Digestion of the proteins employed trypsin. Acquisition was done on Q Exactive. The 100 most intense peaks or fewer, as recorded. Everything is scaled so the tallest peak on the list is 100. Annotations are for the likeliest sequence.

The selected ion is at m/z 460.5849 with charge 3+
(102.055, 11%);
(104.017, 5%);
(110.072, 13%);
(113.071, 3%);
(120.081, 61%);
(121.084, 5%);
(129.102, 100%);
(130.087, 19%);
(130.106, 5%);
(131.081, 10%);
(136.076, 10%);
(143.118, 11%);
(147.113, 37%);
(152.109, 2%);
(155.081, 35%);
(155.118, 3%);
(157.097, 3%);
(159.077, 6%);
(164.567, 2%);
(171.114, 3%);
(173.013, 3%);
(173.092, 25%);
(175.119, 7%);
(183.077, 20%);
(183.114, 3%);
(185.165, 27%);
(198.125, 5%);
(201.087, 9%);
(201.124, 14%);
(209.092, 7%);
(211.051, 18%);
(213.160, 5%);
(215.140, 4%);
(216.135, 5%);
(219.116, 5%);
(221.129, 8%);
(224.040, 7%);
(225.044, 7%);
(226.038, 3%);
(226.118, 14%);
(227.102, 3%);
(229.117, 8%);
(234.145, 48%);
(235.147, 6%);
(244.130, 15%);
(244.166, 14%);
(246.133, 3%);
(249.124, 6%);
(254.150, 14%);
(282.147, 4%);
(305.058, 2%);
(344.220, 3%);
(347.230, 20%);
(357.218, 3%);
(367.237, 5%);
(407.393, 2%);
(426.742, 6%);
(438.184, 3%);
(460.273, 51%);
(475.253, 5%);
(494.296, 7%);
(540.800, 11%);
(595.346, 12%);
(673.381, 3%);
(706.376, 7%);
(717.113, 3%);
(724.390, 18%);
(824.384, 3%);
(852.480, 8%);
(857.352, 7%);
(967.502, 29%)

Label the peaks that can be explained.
{"147.113": "y1 +K", "234.145": "y2 +S", "347.230": "y3 +L", "494.296": "y4 +F", "595.346": "y5 +T", "724.390": "y6 +E", "852.480": "y7 +K", "426.742": "y7²⁺", "967.502": "y8 +D", "540.800": "y9²⁺ +I", "201.087": "b2 +EA", "129.102": "y1-H2O", "130.087": "y1-NH3", "216.135": "y2-H2O", "706.376": "y6-H2O", "475.253": "y8-H2O²⁺", "183.077": "b2-H2O", "282.147": "b3-H2O", "102.055": "a1", "173.092": "a2", "143.118": "int(AV-CO)", "171.114": "int(AV)", "183.114": "int(LS-H2O)", "185.165": "int(VI-CO)", "201.124": "int(LS)", "213.160": "int(VI)", "221.129": "int(TF-CO)", "229.117": "int(ID)", "244.130": "int(DK)", "249.124": "int(TF)", "120.081": "Imm-F", "121.084": "Imm-F isotope", "130.106": "y1-H2O isotope", "235.147": "y2 isotope"}

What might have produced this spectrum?
EAVIDKETFLSK
Reliability: 99%